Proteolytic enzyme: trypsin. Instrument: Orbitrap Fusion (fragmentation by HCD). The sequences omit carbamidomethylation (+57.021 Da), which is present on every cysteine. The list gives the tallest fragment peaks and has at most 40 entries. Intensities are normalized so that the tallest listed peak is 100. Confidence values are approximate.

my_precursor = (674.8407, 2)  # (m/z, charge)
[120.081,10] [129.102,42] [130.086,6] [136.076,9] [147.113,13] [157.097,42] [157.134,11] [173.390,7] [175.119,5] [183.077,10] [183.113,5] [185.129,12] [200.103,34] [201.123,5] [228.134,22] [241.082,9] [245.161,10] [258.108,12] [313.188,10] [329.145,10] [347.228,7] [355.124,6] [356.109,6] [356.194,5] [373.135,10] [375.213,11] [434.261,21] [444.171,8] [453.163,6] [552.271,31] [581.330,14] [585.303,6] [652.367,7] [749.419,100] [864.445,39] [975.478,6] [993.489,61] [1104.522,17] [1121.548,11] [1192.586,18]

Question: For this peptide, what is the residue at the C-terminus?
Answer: Lysine, K.

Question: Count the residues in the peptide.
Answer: 12 residues.

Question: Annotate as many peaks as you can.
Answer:
mz,ion
147.113,y1 +K
347.228,y3 +SI
434.261,y4 +S
581.330,y5 +F
652.367,y6 +A
749.419,y7 +P
375.213,y7²⁺
864.445,y8 +D
993.489,y9 +E
1121.548,y10 +Q
1192.586,y11 +A
157.097,b1 +[Carbamyl]-L
228.134,b2 +A
356.194,b3 +Q
130.086,y1-NH3
975.478,y9-H2O
1104.522,y10-NH3
552.271,y10-H2O²⁺
129.102,a1
183.113,internal-SI-H2O
200.103,internal-AQ
201.123,internal-SI
258.108,internal-QE
329.145,internal-AQE
355.124,internal-QED-H2O
373.135,internal-QED
444.171,internal-AQED
120.081,imm. F

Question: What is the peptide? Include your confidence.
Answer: [Carbamyl]-LAQEDPAFSSIK (0.85)

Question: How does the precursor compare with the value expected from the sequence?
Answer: The error is -0.1 ppm, given a calculated m/z of 674.8408.

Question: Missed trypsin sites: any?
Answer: The peptide contains none.